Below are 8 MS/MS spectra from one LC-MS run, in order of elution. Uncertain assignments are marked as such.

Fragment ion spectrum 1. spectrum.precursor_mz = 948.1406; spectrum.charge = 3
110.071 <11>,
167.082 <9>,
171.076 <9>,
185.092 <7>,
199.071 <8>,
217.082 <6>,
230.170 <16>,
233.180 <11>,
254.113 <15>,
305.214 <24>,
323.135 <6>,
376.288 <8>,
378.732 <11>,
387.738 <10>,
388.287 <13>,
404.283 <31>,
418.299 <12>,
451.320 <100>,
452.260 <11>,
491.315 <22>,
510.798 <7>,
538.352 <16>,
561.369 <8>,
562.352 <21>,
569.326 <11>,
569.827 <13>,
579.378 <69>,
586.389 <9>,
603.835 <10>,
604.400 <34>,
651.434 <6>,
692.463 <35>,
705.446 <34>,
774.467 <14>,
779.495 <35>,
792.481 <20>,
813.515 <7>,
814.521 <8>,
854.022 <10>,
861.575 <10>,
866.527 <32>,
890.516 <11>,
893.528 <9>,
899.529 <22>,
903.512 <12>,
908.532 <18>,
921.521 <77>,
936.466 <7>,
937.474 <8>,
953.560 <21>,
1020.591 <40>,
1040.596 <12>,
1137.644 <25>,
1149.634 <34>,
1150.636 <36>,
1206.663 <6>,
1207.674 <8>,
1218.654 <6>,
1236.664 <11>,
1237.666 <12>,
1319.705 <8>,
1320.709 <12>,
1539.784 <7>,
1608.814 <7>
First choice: (+304.21)-VSITSEVESTSNS(+79.97)PSSSSLQK(+304.21)
ID confidence: fairly high, 90%
Lower-ranked matches: none close
Precursor error: -5.0 ppm
Bonds covered: 17 of 20
Source protein: Copper-transporting ATPase 1 (ATP7A, Q04656)
Residues: 345-365
Annotation:
451.320: y1
921.521: b6
579.378: y2
1020.591: b7
1150.636: b8 M+1
692.463: y3
779.495: y4
604.400: b3
705.446: b4
1149.634: b8
866.527: y5
404.283: b1
1137.644: y8
305.214: tag ion
491.315: b2
953.560: y6
562.352: y2-NH3
792.481: b5
774.467: b5-H2O
569.827: y8^2+ M+1
903.512: b6-H2O
1320.709: y10-H3PO4
1237.666: b9 M+1
1040.596: y7
1236.664: b9
569.326: y8^2+
603.835: y9-H3PO4^2+
893.528: a6
167.082: internal-PS-H2O
586.389: b3-H2O
561.369: y2-H2O
376.288: a1
199.071: internal-SE-H2O
1319.705: b10-H2O
1207.674: y9-H3PO4 M+1
185.092: internal-PS
1218.654: b9-H2O
1206.663: y9-H3PO4
217.082: internal-SE

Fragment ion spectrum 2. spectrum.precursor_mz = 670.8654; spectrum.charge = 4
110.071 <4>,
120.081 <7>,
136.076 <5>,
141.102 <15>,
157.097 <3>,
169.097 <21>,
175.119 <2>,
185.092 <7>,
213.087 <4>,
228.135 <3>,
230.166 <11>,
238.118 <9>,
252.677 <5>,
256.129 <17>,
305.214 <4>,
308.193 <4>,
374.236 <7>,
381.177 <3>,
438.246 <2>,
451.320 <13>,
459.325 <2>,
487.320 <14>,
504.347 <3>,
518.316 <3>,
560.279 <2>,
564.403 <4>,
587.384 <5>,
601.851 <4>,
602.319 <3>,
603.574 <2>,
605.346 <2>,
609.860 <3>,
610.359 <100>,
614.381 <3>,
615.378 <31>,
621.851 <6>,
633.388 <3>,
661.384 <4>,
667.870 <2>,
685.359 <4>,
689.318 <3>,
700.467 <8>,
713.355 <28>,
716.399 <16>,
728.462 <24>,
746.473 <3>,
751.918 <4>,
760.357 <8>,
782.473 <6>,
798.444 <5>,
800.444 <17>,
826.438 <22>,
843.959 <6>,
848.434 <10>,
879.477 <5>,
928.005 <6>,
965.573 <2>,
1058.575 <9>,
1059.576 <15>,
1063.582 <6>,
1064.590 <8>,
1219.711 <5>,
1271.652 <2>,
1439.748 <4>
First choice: (+304.21)-S(+79.97)LQLPASPAPDPSPRPAYK(+304.21)
ID confidence: high, 99%
Lower-ranked matches: none close
Precursor error: +1.6 ppm
Bonds covered: 13 of 18
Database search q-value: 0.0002
Source protein: Pleckstrin homology domain-containing family A member 6 (PLEKHA6, Q9Y2H5)
Residues: 842-860
Annotation:
610.359: y8^2+
615.378: b3-H3PO4
713.355: b3
728.462: b4-H3PO4
826.438: b4
169.097: internal-PA
256.129: internal-PAS
800.444: y12^2+
716.399: y10^2+
141.102: internal-PA-CO
487.320: b2-H3PO4
451.320: y1
238.118: internal-PAS-H2O
185.092: internal-SP
782.473: y4
928.005: y15^2+
843.959: y13^2+
1219.711: y8
879.477: y14^2+
798.444: a4
136.076: Imm-Y
751.918: y11^2+
305.214: tag ion
685.359: a3
213.087: internal-PD
601.851: y8-NH3^2+
518.316: y6^2+
381.177: internal-PAPD
614.381: y2
157.097: internal-SP-CO
438.246: internal-PSPR
667.870: y9^2+

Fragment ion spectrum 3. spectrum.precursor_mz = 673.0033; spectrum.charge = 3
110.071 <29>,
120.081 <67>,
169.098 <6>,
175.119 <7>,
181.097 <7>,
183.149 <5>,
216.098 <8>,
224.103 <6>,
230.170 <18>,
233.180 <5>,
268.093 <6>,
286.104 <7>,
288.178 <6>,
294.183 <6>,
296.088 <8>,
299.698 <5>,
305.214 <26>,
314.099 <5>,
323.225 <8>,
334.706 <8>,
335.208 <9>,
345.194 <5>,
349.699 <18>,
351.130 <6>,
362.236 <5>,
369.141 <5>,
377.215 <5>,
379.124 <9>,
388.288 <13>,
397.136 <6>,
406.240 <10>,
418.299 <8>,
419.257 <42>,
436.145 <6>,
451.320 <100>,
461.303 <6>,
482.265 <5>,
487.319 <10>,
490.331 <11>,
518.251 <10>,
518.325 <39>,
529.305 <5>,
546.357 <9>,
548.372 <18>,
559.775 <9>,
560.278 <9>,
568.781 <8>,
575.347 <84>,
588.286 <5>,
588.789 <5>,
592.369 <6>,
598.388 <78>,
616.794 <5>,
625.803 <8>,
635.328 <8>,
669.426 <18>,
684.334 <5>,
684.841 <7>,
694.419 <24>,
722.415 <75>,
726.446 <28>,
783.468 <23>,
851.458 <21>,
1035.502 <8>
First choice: (+304.21)-NVGFES(+79.97)DTGGAFK(+304.21)
ID confidence: fairly high, 90%
Lower-ranked matches: (+304.21)-NVGFESDT(+79.97)GGAFK(+304.21) [very low, 10%]
Precursor error: +1.5 ppm
Bonds covered: 10 of 12
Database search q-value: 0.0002
Source protein: Nuclear pore complex protein Nup50 (NUP50, Q9UKX7)
Residues: 47-59
Annotation, taking the likeliest candidate:
451.320: y1
575.347: b3
598.388: y2
722.415: b4
120.081: Imm-F
419.257: b1
518.325: b2
726.446: y4
305.214: tag ion
694.419: a4
783.468: y5
851.458: b5
669.426: y3
490.331: a2
216.098: internal-TGG
1035.502: b7-H3PO4
299.698: y2^2+

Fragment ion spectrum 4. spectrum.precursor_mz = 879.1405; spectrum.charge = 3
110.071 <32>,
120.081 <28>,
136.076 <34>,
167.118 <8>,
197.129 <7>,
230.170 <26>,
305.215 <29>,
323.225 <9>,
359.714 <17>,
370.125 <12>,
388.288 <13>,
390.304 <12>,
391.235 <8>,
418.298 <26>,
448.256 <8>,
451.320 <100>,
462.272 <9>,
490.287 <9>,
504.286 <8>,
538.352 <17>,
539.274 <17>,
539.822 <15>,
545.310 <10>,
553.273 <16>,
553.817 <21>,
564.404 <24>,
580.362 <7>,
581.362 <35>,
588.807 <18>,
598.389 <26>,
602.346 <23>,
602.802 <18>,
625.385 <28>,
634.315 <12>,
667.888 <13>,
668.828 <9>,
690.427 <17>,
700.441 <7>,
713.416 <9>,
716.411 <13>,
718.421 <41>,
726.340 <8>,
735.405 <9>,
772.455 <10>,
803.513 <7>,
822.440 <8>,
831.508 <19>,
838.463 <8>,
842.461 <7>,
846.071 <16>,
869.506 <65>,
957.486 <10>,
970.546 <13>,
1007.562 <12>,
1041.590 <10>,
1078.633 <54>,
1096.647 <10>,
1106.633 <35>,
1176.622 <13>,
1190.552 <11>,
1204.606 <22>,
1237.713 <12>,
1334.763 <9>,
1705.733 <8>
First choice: (+304.21)-ARVSS(+79.97)GYVPPPVATPFSSK(+304.21)
ID confidence: low, 60%
Lower-ranked matches: (+304.21)-ARVS(+79.97)SGYVPPPVATPFSSK(+304.21) [low, 40%]
Source protein: Zyxin (ZYX, Q15942)
Residues: 166-184
Annotation, taking the likeliest candidate:
451.320: y1
869.506: y5
1106.633: b8-H3PO4
136.076: Imm-Y
305.215: tag ion
625.385: y3
120.081: Imm-F
602.346: b9-H3PO4^2+
1204.606: b8
553.817: b8-H3PO4^2+
602.802: b8^2+
538.352: y2
553.273: b7^2+
667.888: y10^2+
716.411: y11^2+
970.546: y6
1237.713: y9
1007.562: b7-H3PO4
772.455: y4
1041.590: y7
1334.763: y10
462.272: internal-PPPVA
391.235: internal-VPPP
504.286: b7-H3PO4^2+
197.129: internal-VP
700.441: b4-H2O

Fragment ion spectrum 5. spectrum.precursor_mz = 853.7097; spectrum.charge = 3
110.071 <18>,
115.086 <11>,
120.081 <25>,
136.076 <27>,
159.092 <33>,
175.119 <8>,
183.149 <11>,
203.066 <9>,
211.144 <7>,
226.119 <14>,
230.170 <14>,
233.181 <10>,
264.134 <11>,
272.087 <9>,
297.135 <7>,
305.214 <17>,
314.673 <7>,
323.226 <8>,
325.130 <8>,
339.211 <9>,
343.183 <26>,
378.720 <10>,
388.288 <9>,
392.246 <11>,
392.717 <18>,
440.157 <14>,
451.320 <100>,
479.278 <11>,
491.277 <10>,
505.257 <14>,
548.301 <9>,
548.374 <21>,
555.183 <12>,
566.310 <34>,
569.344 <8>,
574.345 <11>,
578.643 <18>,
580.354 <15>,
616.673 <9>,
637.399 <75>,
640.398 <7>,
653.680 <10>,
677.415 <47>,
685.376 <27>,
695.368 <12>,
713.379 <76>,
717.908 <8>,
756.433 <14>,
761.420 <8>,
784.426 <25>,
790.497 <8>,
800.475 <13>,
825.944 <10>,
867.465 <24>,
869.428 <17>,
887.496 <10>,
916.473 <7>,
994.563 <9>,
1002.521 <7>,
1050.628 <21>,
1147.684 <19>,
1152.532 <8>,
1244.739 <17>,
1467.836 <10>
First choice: (+304.21)-SSSFSS(+79.97)WDDSSDSYWK(+304.21)
ID confidence: low, 55%
Lower-ranked matches: (+304.21)-SSSFS(+79.97)SWDDSSDSYWK(+304.21) [very low, 30%]; (+304.21)-SSSFSSWDDS(+79.97)SDSYWK(+304.21) [very low, 5%]; (+304.21)-SSSFSSWDDSS(+79.97)DSYWK(+304.21) [very low, 5%]
Source protein: ADP-ribosylation factor GTPase-activating protein 3 (ARFGAP3, Q9NP61)
Residues: 365-380
Annotation, taking the likeliest candidate:
451.320: y1
713.379: b4
637.399: y2
566.310: b3
159.092: Imm-W
136.076: Imm-Y
120.081: Imm-F
869.428: b6-H3PO4
305.214: tag ion
695.368: b4-H2O
479.278: b2
392.246: b1
887.496: y4
548.301: b3-H2O
203.066: internal-DS
1002.521: y5

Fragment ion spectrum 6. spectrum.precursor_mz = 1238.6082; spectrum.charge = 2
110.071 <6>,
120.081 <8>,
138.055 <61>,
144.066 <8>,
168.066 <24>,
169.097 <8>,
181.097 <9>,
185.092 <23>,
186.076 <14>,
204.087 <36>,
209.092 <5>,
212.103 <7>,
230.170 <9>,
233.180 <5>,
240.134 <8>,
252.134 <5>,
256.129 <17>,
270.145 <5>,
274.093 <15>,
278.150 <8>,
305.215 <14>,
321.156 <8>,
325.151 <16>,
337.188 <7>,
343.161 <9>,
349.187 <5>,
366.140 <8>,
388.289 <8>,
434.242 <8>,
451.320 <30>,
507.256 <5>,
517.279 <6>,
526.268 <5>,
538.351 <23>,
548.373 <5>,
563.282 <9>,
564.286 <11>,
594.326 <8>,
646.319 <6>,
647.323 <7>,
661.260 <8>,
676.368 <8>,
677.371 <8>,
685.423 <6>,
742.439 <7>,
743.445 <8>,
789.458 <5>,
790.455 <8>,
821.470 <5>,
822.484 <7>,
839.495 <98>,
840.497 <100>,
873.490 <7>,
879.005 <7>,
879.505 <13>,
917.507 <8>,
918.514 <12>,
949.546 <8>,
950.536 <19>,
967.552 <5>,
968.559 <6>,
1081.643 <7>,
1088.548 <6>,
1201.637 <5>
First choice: (+42.01)-AAASVT(+79.97)PPGS(+79.97)LELLQPGFSK(+304.21)
ID confidence: medium, 75%
Lower-ranked matches: (+42.01)-AAAS(+79.97)VT(+79.97)PPGSLELLQPGFSK(+304.21) [very low, 10%]
Source protein: TNF receptor-associated factor 2 (TRAF2, Q12933)
Residues: 2-21
Annotation, taking the likeliest candidate:
840.497: y5 M+1
839.495: y5
451.320: y1
185.092: b2
538.351: y2
256.129: b3
325.151: b4-H2O
305.215: tag ion
343.161: b4
949.546: y6-H2O
661.260: internal-PPGS(+79.97)LE
120.081: Imm-F
742.439: y4
685.423: y3
968.559: y6 M+1
967.552: y6
252.134: internal-PPG

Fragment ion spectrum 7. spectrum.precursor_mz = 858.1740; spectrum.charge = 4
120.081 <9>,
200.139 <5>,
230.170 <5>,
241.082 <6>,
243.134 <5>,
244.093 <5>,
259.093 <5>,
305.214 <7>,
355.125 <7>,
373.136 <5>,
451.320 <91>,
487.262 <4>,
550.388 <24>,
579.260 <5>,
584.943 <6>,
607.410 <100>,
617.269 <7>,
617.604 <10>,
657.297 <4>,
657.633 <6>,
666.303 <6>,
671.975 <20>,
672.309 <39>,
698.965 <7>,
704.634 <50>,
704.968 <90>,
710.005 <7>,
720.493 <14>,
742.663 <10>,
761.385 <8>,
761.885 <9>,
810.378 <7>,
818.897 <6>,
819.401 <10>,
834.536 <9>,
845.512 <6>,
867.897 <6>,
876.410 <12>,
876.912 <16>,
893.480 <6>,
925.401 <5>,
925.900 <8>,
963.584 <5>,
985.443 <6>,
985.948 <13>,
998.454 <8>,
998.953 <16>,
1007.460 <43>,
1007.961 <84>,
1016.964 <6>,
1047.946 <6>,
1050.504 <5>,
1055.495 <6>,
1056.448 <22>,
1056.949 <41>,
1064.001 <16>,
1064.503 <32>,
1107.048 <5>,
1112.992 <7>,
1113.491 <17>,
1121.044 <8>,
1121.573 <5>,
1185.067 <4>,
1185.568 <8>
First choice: (+304.21)-RTS(+79.97)FDDRLEDDDFDLIEENLGVK(+304.21)
ID confidence: medium, 65%
Lower-ranked matches: (+304.21)-RT(+79.97)SFDDRLEDDDFDLIEENLGVK(+304.21) [very low, 30%]
Source protein: Transcription elongation factor SPT6 (SUPT6H, Q7KZ85)
Residues: 89-111
Annotation, taking the likeliest candidate:
607.410: y3
451.320: y1
704.968: b14^3+ M+1
1007.961: b14-H3PO4^2+ M+1
704.634: b14^3+
1007.460: b14-H3PO4^2+
1056.949: b14^2+ M+1
1064.503: b15-H3PO4^2+ M+1
550.388: y2
1056.448: b14^2+
1113.491: b15^2+ M+1
1064.001: b15-H3PO4^2+
876.912: b12-H3PO4^2+ M+1
720.493: y4
876.410: b12-H3PO4^2+
819.401: b11-H3PO4^2+ M+1
617.604: b12^3+ M+1
120.081: Imm-F
834.536: y5
761.885: b10-H3PO4^2+ M+1
1185.568: b17-H3PO4^2+ M+1
761.385: b10-H3PO4^2+
925.900: b12^2+ M+1
355.125: internal-EEN-H2O
1112.992: b15^2+
617.269: b12^3+
810.378: b10^2+
305.214: tag ion
241.082: internal-EE-H2O
893.480: b5-H3PO4
818.897: b11-H3PO4^2+
259.093: internal-EE
243.134: internal-LE
925.401: b12^2+
373.136: internal-EEN
963.584: y6
244.093: internal-EN
1185.067: b17-H3PO4^2+

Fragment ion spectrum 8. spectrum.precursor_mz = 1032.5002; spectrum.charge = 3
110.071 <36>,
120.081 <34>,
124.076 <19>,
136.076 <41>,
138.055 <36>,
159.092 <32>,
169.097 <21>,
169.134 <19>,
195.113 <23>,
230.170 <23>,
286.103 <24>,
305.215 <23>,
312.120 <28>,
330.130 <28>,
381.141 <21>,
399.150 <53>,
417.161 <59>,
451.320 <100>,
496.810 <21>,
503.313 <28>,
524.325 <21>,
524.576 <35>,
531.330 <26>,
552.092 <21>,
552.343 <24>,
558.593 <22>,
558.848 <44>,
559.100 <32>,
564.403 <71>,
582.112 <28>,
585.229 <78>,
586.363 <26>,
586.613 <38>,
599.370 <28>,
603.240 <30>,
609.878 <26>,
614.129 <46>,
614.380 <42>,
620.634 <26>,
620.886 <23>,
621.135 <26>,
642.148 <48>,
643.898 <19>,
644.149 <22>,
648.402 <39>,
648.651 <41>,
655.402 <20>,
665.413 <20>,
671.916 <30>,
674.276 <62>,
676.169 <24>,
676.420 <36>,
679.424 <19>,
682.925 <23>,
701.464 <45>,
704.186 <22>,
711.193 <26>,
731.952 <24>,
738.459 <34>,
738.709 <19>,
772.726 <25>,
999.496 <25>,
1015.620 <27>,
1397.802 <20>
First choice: (+42.01)-ATDSWALAVDEQEAAAES(+79.97)LSNLHLK(+304.21)
ID confidence: fairly high, 85%
Lower-ranked matches: none close
Precursor error: -1.1 ppm
Bonds covered: 8 of 24
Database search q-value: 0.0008
Source protein: ATP-dependent RNA helicase DDX19B (DDX19B, Q9UMR2)
Residues: 2-26
Annotation:
451.320: y1
585.229: b5-H2O
564.403: y2
674.276: b6
417.161: b4
399.150: b4-H2O
701.464: y3
110.071: Imm-H
159.092: Imm-W
603.240: b5
312.120: b3-H2O
599.370: y8-H3PO4^2+
330.130: b3
1015.620: y6
305.215: tag ion
1397.802: y10-H3PO4

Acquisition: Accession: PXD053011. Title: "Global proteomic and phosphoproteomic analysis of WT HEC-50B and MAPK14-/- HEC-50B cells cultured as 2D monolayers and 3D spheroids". Organism: Homo sapiens. Experimental condition: strain: HEC-50B; material: cells; time: 12 days culture; extract: phosphopeptides (Fe-NTA enrichment); mixed conditions: wild type and MAPK14 knockout, 2D monolayer and 3D spheroid; fraction: 1. Digestion was done with trypsin. Precursors were fragmented using HCD; instrument: Orbitrap Exploris 480.